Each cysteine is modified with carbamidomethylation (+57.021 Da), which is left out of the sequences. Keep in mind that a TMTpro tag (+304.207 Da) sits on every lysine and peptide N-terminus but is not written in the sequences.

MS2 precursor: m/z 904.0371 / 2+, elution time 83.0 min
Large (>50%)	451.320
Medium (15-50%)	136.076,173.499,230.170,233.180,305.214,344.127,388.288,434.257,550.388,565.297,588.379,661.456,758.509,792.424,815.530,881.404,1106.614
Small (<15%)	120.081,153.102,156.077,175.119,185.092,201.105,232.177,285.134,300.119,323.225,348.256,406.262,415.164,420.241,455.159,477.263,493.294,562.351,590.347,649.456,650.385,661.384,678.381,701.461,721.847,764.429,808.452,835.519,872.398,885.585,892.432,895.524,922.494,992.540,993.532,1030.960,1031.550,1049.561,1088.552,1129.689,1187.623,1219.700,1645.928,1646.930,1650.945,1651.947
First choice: DGLAFNALIHK
Confidence: very high
Formula: C71[13C]14H137N17[15N]4O21; Explained intensity: 31%; Bond coverage: 10 of 10; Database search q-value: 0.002; Observed mass: 1806.060 Da; Residues whose order the peaks leave open: none
Peaks accounted for:
120.081,immonium F
305.214,cleaved tag
420.241,b1
451.320,y1
477.263,b2
562.351,a3
588.379,y2
590.347,b3
661.384,b4
701.461,y3
808.452,b5
885.585,y5
895.524,precursor-NH3²⁺
922.494,b6
993.532,b7
1106.614,b8
1219.700,b9

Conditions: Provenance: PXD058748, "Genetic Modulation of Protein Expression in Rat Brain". Sample from Rattus norvegicus. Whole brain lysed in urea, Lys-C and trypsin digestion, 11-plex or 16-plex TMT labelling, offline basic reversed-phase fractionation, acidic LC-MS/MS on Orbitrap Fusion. Proteins were subjected to digestion with trypsin. Instrument used: Orbitrap Fusion. Fragmentation used: HCD.